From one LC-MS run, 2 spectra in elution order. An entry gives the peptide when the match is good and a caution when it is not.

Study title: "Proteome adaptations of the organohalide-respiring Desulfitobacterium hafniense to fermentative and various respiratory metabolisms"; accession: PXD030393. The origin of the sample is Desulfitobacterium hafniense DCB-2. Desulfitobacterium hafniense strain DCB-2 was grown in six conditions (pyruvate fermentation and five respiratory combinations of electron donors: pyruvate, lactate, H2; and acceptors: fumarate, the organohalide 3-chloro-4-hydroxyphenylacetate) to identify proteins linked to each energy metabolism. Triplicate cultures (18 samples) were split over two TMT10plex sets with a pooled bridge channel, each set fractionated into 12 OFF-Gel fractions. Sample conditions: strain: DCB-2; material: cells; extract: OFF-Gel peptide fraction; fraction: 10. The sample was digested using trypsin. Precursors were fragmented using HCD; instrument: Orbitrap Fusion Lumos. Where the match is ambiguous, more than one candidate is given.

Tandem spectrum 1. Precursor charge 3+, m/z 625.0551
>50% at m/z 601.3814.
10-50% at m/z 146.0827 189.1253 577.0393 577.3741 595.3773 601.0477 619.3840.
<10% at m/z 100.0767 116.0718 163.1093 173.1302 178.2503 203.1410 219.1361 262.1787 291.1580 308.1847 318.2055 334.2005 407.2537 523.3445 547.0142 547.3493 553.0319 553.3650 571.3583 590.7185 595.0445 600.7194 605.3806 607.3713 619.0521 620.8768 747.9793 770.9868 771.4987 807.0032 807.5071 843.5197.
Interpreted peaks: -
Possible peptides: no peptide assigned
Observed mass: 1872.143 Da

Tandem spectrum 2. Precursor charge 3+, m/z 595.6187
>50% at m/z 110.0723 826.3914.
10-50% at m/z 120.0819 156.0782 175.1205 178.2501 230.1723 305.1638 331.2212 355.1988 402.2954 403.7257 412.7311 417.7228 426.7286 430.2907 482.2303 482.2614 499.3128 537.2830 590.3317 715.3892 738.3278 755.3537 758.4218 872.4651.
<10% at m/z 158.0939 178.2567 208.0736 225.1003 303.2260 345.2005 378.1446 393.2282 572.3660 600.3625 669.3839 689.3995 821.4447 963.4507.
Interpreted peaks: -
Possible peptides: no confident match
Observed mass: 1783.834 Da